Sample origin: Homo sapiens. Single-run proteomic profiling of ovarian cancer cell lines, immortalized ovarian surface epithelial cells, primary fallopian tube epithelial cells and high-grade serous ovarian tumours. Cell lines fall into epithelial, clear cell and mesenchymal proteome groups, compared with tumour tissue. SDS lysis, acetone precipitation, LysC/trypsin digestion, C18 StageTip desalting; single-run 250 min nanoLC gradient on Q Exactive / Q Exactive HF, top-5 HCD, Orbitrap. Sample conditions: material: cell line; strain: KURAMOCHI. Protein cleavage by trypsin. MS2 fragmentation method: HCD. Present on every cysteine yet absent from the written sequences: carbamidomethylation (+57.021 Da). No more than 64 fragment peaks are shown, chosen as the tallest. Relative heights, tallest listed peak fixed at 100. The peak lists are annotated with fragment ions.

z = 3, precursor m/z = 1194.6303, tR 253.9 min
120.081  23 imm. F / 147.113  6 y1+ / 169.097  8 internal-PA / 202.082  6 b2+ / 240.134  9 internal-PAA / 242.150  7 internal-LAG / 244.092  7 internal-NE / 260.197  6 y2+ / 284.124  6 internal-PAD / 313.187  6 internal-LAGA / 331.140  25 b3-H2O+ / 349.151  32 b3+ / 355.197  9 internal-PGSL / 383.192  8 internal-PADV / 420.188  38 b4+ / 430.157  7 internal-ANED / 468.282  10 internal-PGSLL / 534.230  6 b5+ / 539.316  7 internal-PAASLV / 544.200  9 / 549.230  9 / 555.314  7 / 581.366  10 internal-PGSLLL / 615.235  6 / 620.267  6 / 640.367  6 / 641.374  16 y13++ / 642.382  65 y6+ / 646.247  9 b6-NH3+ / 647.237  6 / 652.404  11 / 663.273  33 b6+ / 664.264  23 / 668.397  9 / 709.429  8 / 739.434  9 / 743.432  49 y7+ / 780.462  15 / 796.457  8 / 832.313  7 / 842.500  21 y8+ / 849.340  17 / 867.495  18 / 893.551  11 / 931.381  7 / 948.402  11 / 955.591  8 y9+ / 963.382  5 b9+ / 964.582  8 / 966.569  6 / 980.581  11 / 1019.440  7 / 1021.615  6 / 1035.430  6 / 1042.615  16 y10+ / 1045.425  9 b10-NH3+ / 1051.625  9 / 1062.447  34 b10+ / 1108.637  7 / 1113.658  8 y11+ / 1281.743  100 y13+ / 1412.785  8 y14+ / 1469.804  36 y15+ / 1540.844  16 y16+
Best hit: [+43.0058]-ASFANEDGQVSPGSLLLAGAIAGMPAASLVTPADVIK, 0.99
PTMs: carbamylation on the N-terminus | Chemical formula: C157H257N41O52S | Mass error: +6.8 ppm | Explained intensity: 72% | Bond coverage: 19 of 36 | Protein: Electrogenic aspartate/glutamate antiporter SLC25A13, mitochondrial (SLC25A13, Q9UJS0) | Position in protein: 509-545 | Taxon: Homo sapiens